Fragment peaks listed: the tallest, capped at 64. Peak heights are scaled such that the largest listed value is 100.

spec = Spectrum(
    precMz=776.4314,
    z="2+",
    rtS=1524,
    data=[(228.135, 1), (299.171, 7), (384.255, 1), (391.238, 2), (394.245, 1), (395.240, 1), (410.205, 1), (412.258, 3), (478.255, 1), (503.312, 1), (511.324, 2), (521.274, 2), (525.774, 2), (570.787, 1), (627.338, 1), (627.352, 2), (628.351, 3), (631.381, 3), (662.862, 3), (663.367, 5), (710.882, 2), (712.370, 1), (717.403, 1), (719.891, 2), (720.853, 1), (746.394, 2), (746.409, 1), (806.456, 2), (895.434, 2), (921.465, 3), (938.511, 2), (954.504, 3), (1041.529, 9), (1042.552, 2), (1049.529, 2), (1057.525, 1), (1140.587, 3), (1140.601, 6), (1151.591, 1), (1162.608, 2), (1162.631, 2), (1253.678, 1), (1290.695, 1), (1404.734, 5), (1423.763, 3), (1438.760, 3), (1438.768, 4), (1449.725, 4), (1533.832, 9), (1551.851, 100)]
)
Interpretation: INALVSHADQIKDK (firm)
Modified residues: none | Chemical formula: C67H114N20O22 | Calculated mass: 1550.8417 Da | Error: +4.2 ppm | Matched intensity: 73% | Cleavages seen: 11 of 13 | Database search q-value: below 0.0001 | Neutral mass: 1550.848 Da
Fragment annotation: precursor (1551.85), y9 (1041.53), b3 (299.17), y10 (1140.60), y13 (1438.77), y5 (631.38), y12(2+) (662.86), b4 (412.26), b9 (921.47), y8 (954.50), b5 (511.32), y9(2+) (521.27), b11 (1162.63), y13(2+) (719.89), y11(2+) (627.35), b10 (1049.53), y13-H2O(2+) (710.88), b8 (806.46), y4 (503.31), b4-H2O (394.25), b12 (1290.70), b7-H2O (717.40), y6 (746.41), b2 (228.14), y11 (1253.68)

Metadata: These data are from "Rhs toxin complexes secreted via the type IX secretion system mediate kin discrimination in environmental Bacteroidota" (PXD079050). Sample organism: Chryseobacterium nematophagum. Experimental condition: material: culture supernatant (secreted proteins); genotype: wild type; time: overnight culture; extract: TCA precipitation. The digesting enzyme was trypsin. MS used: timsTOF HT.